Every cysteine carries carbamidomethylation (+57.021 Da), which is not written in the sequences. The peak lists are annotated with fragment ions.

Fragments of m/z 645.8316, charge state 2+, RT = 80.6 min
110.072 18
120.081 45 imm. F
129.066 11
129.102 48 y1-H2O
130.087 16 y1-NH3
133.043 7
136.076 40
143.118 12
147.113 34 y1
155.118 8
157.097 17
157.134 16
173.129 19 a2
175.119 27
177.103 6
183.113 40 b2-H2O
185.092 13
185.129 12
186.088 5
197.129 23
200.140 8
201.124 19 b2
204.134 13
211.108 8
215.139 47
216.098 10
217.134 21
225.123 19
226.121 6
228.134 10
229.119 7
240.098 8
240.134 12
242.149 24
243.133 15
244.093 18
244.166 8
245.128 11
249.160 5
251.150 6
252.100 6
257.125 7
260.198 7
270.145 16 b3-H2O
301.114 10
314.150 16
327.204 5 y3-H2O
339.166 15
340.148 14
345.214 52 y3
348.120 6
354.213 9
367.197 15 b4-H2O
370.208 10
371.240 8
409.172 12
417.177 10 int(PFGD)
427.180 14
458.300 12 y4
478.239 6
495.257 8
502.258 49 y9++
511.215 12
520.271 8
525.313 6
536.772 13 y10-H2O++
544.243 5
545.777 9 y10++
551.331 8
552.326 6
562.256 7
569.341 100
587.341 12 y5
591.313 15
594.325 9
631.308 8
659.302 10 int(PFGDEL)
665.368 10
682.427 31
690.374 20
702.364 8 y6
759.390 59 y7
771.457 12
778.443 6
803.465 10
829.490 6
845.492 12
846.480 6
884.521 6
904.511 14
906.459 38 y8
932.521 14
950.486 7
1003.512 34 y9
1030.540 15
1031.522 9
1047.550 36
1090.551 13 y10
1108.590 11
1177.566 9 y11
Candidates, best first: {"LSSPFGDELPTK": "99%"}
Formula: C58H91N13O20
Calculated monoisotopic mass: 1289.6503 Da
Explained intensity: 36%
Protein: Citrate hydro-lyase (GEV33_003536, A0A8J6HPP6)
Position in protein: 491-502
Residues whose order the peaks leave open: P10-T11

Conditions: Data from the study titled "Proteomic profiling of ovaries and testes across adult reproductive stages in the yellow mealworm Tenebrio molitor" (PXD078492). The biological source of the sample is Tenebrio molitor. Recorded for this sample: material: ovary; time: 1 days post-eclosion. The protein sample was treated with trypsin for digestion. Precursors were fragmented using HCD; instrument: Q Exactive HF.